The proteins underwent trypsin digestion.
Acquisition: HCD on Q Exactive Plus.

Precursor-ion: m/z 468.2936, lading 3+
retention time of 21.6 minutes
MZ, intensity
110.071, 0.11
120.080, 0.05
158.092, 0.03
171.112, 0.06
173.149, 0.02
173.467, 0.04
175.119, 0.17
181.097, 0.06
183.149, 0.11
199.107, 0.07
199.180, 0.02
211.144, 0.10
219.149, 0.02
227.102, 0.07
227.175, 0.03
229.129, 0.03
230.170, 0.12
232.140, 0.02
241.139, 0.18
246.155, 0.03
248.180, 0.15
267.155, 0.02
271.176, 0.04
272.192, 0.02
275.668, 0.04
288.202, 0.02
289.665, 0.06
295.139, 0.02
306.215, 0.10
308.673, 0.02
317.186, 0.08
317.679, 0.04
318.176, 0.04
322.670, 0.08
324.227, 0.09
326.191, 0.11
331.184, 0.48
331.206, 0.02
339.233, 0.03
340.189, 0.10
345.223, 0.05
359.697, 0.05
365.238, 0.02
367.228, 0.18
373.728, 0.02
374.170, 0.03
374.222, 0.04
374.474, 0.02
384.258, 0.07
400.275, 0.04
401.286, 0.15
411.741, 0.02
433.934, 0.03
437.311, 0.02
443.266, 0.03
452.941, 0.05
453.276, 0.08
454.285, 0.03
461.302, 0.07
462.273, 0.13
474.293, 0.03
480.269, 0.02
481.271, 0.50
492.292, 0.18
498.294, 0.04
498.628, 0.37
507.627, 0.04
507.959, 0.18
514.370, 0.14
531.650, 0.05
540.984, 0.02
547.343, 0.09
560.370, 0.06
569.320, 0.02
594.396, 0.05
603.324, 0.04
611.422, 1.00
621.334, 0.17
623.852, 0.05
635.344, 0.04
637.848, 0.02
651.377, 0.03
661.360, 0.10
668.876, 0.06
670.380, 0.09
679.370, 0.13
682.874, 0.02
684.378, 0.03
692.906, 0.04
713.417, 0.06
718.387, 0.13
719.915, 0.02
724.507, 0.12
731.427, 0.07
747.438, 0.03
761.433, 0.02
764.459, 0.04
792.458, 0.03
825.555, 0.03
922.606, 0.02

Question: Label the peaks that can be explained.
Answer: 175.119 y1 +R, 288.202 y2 +L, 401.286 y3 +L, 514.370 y4 +I, 611.422 y5 +P, 306.215 y5^2+, 724.507 y6 +I, 825.555 y7 +T, 922.606 y8 +P, 367.228 b1 +[TMT6plex]-H, 481.271 b2 +N, 241.139 b2^2+, 289.665 b3^2+ +P, 679.370 b4 +T, 340.189 b4^2+, 792.458 b5 +I, 158.092 y1-NH3, 271.176 y2-NH3, 384.258 y3-NH3, 594.396 y5-NH3, 661.360 b4-H2O, 331.184 b4-H2O^2+, 339.233 a1, 453.276 a2, 651.377 a4, 764.459 a5, 171.112 PT-CO internal, 181.097 PT-H2O internal, 183.149 IP-CO internal, 199.107 PT internal, 199.180 IL-CO internal, 211.144 IP internal, 227.175 IL internal, 324.227 IPI internal, 437.311 IPIL internal, 110.071 H immonium, 230.170 cleaved tag

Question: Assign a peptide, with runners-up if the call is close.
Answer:
- [TMT6plex]-HNPTIPILLR (confidence 0.99)

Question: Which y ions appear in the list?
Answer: y1, y2, y3, y4, y5, y6, y7 and y8.

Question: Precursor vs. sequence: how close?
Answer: The expected m/z is 468.2959, making the error -4.9 ppm.

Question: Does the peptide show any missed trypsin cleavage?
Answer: Count: 0.